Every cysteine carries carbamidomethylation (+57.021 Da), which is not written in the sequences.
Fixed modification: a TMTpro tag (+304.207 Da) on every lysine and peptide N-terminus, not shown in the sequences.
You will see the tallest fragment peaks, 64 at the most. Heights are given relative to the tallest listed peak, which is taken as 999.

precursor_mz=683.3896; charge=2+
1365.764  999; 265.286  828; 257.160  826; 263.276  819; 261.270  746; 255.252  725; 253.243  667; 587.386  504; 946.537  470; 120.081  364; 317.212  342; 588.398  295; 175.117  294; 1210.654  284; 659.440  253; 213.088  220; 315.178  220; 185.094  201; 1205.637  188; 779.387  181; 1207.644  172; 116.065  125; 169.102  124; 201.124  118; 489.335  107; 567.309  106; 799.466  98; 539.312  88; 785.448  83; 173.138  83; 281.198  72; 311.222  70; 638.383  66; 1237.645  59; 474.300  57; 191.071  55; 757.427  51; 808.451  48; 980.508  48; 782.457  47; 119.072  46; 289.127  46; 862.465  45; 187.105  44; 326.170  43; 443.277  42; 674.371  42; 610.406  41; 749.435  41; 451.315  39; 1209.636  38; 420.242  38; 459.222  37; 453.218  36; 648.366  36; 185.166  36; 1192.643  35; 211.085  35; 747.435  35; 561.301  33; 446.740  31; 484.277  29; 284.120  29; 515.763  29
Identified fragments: 175.117 -> y1 | 474.300 -> y4 | 587.386 -> y5 | 799.466 -> y7 | 946.537 -> y8 | 420.242 -> b1 | 567.309 -> b2 | 779.387 -> b4 | 539.312 -> a2 | 1365.764 -> prec | 120.081 -> imm(F)
Best candidate: DFPDLSVLR
ID confidence: almost certain
Molecular formula: C56[13C]7H101N13[15N]2O18
Precursor error: +1.6 ppm
Intensity explained: 27%
Stretches of unproven order: P3-D4, S6-L8
Probably mixed in: AIVAIENPADVSVISSR/3 at m/z 682.39, with 489.335 -> b2 | 648.366 -> y6 | 659.440 -> b4 | 747.435 -> y7 | 862.465 -> y8

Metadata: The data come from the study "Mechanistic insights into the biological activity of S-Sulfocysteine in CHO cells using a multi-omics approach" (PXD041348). Species of origin: Cricetulus griseus. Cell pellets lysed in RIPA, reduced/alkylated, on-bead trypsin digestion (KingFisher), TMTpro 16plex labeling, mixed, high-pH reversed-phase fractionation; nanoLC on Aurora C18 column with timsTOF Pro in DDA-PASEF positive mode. Proteolysis was carried out with trypsin. Data were collected on timsTOF Pro.